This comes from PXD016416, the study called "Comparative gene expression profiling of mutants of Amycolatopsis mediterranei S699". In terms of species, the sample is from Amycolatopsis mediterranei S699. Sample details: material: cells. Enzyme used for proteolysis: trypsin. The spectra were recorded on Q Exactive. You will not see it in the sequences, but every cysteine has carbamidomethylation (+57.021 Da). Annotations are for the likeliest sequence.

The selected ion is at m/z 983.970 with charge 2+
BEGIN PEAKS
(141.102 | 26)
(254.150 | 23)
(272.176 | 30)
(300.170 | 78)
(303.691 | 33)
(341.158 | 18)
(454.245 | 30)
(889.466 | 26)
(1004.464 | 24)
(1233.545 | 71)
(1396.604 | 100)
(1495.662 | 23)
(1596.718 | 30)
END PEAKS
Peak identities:
y8	889.466
y9 +D	1004.464
y11 +ND	1233.545
y12 +Y	1396.604
y13 +V	1495.662
y14 +T	1596.718
b2 +IW	300.170
b4-H2O	454.245
a2	272.176
Leading candidate: IWATVYNDDSEAAGLWR
How sure: 90%
Next best: none found
Protein: Alanine--tRNA ligase (alaS, A0A9R0NV71)
Species: Amycolatopsis mediterranei
Measured neutral mass: 1965.925 Da
Order taken from the database: I1-W2, N7-D8, S10-R17